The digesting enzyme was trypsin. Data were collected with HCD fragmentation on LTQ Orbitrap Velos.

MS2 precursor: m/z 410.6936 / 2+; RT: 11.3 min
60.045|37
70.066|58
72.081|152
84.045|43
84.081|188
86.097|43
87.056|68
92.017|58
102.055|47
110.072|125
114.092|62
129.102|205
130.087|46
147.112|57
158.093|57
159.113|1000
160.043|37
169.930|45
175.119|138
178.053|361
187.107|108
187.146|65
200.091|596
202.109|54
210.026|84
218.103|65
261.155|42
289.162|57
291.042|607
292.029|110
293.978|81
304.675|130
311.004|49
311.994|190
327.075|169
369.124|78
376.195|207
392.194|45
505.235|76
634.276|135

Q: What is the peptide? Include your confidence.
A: SVEESGGR
Probability correct: 99%

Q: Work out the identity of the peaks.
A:
- 175.119: y1
- 289.162: y3
- 376.195: y4
- 505.235: y5
- 634.276: y6
- 187.107: b2
- 158.093: y1-NH3
- 60.045: a1
- 159.113: a2
- 72.081: V immonium
- 84.045: E-H2O immonium
- 102.055: E immonium